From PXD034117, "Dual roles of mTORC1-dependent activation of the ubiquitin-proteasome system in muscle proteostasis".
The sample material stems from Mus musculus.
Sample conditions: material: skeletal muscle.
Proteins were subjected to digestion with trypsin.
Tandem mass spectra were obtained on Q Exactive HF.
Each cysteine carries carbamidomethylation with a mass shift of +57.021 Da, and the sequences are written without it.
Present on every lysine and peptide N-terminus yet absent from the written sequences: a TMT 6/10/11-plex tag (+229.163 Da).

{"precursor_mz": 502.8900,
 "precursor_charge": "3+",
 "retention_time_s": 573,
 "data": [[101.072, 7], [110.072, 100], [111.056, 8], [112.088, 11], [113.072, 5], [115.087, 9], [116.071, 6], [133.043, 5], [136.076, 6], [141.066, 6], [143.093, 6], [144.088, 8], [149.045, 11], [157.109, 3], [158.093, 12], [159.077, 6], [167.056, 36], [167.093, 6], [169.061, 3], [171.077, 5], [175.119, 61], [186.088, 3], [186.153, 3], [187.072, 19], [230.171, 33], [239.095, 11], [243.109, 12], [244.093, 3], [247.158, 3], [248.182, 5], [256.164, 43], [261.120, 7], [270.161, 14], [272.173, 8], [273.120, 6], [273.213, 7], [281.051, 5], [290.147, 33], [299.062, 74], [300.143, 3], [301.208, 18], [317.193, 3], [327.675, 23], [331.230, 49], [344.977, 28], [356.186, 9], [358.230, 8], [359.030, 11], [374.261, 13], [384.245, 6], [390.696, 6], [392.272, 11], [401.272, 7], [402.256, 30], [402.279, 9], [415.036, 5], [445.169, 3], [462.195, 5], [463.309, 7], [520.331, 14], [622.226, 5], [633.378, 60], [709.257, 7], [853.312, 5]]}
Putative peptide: ATHDGSSCGDDR
Chance of being right: 99%
Modifications: only the fixed ones
Mass error: +7.6 ppm
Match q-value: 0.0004
Protein match: Lysosome-associated membrane glycoprotein 2 (Lamp2, P17047)
Residues: 68-79
Stretches of unproven order: G9-D10
What each peak is:
ion	m/z
Imm-H	110.072
y1	175.119
y2	290.147
whole tag	230.171
b2	402.256
b4++	327.675
b1	301.208
b3++	270.161
a2	374.261
y1-NH3	158.093
Imm-R-NH3	112.088
b5++	356.186
y6	709.257
a1	273.213
b2-H2O	384.245
b6-H2O++	390.696
y2-NH3	273.120
Imm-C(cam)	133.043
y5	622.226
y8	853.312
y4	462.195
y1-H2O	157.109
y4-NH3	445.169